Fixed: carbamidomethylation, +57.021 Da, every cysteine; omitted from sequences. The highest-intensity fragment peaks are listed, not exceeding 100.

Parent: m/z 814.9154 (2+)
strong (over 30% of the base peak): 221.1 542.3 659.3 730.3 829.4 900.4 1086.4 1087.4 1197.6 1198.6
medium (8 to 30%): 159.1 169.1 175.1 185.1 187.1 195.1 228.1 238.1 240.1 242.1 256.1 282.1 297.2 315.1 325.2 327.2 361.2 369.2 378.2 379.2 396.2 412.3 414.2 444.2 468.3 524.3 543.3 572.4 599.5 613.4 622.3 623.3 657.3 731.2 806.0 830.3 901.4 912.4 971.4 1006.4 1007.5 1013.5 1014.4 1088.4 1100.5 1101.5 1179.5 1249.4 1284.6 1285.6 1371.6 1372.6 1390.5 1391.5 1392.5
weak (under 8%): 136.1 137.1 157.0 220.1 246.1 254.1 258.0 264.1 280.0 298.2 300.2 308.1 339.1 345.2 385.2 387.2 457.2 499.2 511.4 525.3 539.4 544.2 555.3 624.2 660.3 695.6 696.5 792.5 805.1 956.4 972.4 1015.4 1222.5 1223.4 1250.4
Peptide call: VSASSPSLAVASQSDSK(+8) [0.99]
Modifications: a heavy SILAC label on K17 | Calculated mass: 1627.8144 Da | Intensity explained: 42% | Bond coverage: 13 of 16 | Protein match: Glucocorticoid receptor (NR3C1, P04150) | Observed mass: 1627.816 Da
Marked peaks:
159.1	a_2
169.1	b_2-H2O
187.1	b_2
240.1	b_3-H2O
242.1	y_2
258.0	b_3
327.2	b_4-H2O
339.1	y_3-H2O
345.2	b_4
414.2	b_5-H2O
444.2	y_4
555.3	y_5-NH3
572.4	y_5
599.5	y_12++
659.3	y_6
660.3	y_6 iso1
730.3	y_7
731.2	y_7 iso1
806.0	precursor-H2O++
829.4	y_8
830.3	y_8 iso1
900.4	y_9
901.4	y_9 iso1
1013.5	y_10
1014.4	y_10 iso1
1100.5	y_11
1101.5	y_11 iso1
1197.6	y_12
1198.6	y_12 iso1
1284.6	y_13
1285.6	y_13 iso1
1371.6	y_14
1372.6	y_14 iso1

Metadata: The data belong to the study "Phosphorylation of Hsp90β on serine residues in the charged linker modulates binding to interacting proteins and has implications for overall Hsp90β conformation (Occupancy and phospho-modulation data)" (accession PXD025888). Sampled organism(s): Homo sapiens. These spectra were measured on Orbitrap Fusion. Fragment masses are of low resolution, good to about 0.5 m/z.